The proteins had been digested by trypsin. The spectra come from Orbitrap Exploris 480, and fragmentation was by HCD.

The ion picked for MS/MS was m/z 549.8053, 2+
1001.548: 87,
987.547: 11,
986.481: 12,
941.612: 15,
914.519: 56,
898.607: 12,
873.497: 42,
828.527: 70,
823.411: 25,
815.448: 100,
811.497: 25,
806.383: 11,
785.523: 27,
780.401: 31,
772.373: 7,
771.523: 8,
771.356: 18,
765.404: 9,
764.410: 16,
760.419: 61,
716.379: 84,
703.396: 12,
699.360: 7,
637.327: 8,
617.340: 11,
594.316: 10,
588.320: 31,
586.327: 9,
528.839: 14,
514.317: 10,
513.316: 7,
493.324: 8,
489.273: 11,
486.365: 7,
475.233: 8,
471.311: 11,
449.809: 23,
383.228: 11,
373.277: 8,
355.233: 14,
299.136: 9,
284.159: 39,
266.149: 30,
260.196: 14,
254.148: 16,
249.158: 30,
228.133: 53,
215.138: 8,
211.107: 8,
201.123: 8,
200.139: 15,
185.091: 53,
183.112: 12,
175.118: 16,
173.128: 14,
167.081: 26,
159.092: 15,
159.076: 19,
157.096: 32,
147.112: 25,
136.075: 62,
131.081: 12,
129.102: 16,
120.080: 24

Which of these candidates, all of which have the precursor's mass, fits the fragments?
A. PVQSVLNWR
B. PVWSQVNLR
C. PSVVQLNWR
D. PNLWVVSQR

Candidate C, PSVVQLNWR. Matching b and y ions: 4 for A, 2 for B, 10 for C and 3 for D.

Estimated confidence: very strong, 99%
What each peak is: 157.096 -> a2 | 159.092 -> Imm-W | 167.081 -> b2-18 | 175.118 -> y1 | 185.091 -> b2 | 266.149 -> b3-18 | 284.159 -> b3 | 355.233 -> a4 | 383.228 -> b4 | 475.233 -> y3 | 588.320 -> y4 | 699.360 -> y5-17 | 716.379 -> y5 | 815.448 -> y6 | 914.519 -> y7 | 1001.548 -> y8